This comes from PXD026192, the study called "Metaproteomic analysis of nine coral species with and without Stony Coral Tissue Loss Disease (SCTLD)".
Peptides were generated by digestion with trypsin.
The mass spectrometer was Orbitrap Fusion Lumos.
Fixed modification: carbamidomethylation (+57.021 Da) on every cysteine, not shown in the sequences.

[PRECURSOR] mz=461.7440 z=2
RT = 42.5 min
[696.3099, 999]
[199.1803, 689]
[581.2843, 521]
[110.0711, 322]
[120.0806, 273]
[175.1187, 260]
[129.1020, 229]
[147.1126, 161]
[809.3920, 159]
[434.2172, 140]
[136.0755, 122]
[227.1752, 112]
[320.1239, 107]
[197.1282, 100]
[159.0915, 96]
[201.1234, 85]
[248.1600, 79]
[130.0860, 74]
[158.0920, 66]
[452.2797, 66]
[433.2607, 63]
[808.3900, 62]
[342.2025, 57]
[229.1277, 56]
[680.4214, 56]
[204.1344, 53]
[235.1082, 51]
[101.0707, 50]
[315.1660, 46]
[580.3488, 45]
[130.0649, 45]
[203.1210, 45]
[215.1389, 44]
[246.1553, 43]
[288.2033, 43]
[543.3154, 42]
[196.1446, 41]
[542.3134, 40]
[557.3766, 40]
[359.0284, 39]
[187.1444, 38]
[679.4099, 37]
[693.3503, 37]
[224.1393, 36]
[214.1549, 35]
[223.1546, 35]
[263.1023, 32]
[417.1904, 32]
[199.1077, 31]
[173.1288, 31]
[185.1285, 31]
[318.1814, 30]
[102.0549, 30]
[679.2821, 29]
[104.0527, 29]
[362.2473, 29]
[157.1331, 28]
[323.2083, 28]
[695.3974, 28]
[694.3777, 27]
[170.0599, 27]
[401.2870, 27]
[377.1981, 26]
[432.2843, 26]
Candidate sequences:
  LIDFGMAR 99%
Modified residues: none
Molecular formula: C41H67N11O11S
Calculated mass: 921.4742 Da
Precursor mass error: -0.8 ppm
Backbone bonds with an ion: 7 of 7
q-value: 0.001
Neutral mass: 921.473 Da
Matched peaks:
| m/z | ion |
|---|---|
| 104.05 | immonium M |
| 120.08 | immonium F |
| 158.09 | y_1-17 |
| 175.12 | y_1 |
| 199.18 | a_2 |
| 227.18 | b_2 |
| 229.13 | y_2-17 |
| 235.11 | int(DF-28) |
| 246.16 | y_2 |
| 263.10 | int(DF) |
| 320.12 | int(DFG) |
| 342.20 | b_3 |
| 377.20 | y_3 |
| 417.19 | y_4-17 |
| 434.22 | y_4 |
| 581.28 | y_5 |
| 679.28 | y_6-17 |
| 696.31 | y_6 |
| 809.39 | y_7 |